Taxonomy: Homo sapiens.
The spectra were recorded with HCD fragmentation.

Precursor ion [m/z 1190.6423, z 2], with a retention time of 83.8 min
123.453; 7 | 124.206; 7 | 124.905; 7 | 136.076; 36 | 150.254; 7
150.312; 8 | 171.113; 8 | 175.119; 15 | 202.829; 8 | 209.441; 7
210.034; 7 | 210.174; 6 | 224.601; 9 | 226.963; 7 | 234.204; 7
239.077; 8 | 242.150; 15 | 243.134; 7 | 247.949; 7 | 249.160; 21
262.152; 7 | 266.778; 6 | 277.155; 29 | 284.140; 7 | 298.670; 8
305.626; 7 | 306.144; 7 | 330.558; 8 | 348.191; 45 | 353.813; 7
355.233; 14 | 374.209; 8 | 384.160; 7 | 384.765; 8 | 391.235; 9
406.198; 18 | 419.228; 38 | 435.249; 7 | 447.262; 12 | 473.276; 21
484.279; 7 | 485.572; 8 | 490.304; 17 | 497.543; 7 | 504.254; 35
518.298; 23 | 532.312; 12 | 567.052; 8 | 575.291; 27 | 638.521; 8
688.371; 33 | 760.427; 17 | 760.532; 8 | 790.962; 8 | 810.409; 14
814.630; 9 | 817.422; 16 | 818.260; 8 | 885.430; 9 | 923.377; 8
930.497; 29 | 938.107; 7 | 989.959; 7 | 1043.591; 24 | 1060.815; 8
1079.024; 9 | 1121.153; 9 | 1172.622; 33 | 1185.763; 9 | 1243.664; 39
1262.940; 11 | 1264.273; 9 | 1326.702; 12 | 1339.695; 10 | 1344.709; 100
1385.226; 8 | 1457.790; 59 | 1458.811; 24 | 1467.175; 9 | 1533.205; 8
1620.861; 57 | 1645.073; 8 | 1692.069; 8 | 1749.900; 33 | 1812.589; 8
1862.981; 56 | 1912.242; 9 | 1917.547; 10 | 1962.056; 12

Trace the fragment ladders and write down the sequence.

Since the precursor at m/z 1190.6423 has charge 2+, its neutral mass is 2379.270 Da.

y ladder, read from the C-terminal end, beginning with water plus a proton (19.018):
y1 175.119: +156.101 = R
y2 262.152: +87.033 = S
y(n) 504.254: +242.102 = a gap that could be N + Q
y(n) 575.291: +71.037 = A
y(n) 688.371: +113.080 = L/I
y(n) 817.422: +129.051 = E
y(n) 930.497: +113.075 = L/I
y(n) 1043.591: +113.094 = L/I
y(n) 1172.622: +129.031 = E
y(n) 1243.664: +71.042 = A
y(n) 1344.709: +101.045 = T
y(n) 1457.790: +113.081 = L/I
y(n) 1620.861: +163.071 = Y
y(n) 1749.900: +129.039 = E
y(n) 1862.981: +113.081 = L/I
y(n) 1962.056: +99.075 = V
Step from the last y ion to MH+: 418.22 = a gap (residues unknown)

b ladder, read from the N-terminal end, beginning with a proton (1.007):
b2 277.155: +276.148 = a gap that could be L/I + Y
b3 348.191: +71.036 = A
b4 419.228: +71.037 = A
b5 518.298: +99.070 = V
b7 760.427: +242.129 = a gap that could be E + L/I, or K + N

Result: [gap 276.148]AAVLEYLTAELLELA[gap 242.102]SR, incomplete where a mass is shown. L = Leu or Ile.

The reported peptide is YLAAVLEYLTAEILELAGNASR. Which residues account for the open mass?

276.148 Da is YL, whose residues add up to 276.147.
242.102 Da is GNA, whose residues add up to 242.102.
The peptide's calculated mass is 2379.269 Da.

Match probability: 0.99
Annotated peaks:
* 136.076 = immonium Y
* 171.113 = internal AV
* 175.119 = y1
* 242.150 = internal AAV
* 243.134 = internal LE
* 249.160 = a2
* 262.152 = y2
* 277.155 = b2
* 348.191 = b3
* 355.233 = internal LAAV
* 391.235 = a4
* 406.198 = internal LEY
* 419.228 = b4
* 490.304 = a5
* 504.254 = y5
* 518.298 = b5
* 575.291 = y6
* 688.371 = y7
* 760.427 = b7
* 817.422 = y8
* 930.497 = y9
* 1043.591 = y10
* 1172.622 = y11
* 1243.664 = y12
* 1326.702 = y13-H2O
* 1344.709 = y13
* 1457.790 = y14
* 1620.861 = y15
* 1749.900 = y16
* 1862.981 = y17
* 1962.056 = y18